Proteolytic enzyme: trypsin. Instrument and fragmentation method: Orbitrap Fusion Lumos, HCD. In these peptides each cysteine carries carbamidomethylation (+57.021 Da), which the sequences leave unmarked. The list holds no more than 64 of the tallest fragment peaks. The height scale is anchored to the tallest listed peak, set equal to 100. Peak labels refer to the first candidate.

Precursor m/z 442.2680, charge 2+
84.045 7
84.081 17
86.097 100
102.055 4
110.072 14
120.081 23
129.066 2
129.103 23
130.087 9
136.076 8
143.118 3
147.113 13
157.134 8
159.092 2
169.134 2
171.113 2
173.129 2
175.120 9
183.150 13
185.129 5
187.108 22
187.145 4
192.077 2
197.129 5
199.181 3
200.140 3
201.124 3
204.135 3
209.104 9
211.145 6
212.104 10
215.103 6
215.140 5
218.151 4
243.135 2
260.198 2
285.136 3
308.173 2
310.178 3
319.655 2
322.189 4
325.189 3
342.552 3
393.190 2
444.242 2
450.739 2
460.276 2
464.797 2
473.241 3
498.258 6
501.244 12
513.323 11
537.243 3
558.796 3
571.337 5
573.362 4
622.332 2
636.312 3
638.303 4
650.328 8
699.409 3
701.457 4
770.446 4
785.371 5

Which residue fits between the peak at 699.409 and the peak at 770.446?
Peak-to-peak difference 71.037; matches alanine (A), residue mass 71.037.

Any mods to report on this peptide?
No modification to report.

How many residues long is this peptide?
The peptide is 7 residues long.

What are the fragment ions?
mz,ion
147.113,y1
310.178,y2
473.241,y3
699.409,y5
770.446,y6
185.129,b2
129.103,y1-H2O
130.087,y1-NH3
157.134,a2
84.081,imm(K-NH3)
86.097,imm(L/I)
136.076,imm(Y)

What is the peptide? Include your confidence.
IALLYYK 0.95

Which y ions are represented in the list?
y1, y2, y3, y5 and y6.

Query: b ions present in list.
b2.

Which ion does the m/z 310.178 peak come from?
The ion y2 accounts for m/z 310.178: the last 2 residues (YK), charge 1+.